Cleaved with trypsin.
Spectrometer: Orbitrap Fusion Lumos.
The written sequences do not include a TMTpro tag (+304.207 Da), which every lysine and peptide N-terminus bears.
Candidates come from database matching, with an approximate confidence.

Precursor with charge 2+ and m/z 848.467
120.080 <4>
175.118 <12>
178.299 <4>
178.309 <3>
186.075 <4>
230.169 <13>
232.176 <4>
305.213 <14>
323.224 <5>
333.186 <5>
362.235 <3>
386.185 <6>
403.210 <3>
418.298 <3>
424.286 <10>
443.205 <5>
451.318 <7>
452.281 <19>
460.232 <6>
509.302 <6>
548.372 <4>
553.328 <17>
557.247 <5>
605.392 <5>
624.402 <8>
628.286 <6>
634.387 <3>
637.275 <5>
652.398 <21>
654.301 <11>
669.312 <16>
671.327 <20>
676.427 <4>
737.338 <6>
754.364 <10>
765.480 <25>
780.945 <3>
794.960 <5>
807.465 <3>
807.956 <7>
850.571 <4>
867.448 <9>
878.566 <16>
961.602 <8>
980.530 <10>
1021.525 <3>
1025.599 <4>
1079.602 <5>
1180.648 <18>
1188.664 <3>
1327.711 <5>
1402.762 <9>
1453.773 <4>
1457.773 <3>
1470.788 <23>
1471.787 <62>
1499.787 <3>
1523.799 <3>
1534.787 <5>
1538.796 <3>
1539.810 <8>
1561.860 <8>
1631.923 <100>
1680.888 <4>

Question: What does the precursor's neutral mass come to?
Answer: The expression (m/z − 1.00728) × 2 evaluates to 1694.919 Da.

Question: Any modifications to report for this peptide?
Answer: Yes (oxidation on M6).

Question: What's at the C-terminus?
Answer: It is arginine (R).

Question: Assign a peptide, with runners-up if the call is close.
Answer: FTVLLM(ox)PNGPMR
Conf.: confident, 99%

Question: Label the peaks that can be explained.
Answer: b4 at 765.480, b3 at 652.398, y6 at 671.327, b1 at 452.281, y11-CH4SO at 1180.648, b2 at 553.328, b5 at 878.566, cleaved tag at 305.213, y1 at 175.118, y6-NH3 at 654.301, y7-CH4SO at 754.364, a1 at 424.286, y9-CH4SO at 980.530, y8-CH4SO at 867.448, a3 at 624.402, b6-CH4SO at 961.602, y3-NH3 at 386.185, y4 at 460.232, y10-CH4SO at 1079.602, y4-NH3 at 443.205, y5-NH3 at 557.247, imm(F) at 120.080, a5 at 850.571, b6 at 1025.599, b3-H2O at 634.387, y3 at 403.210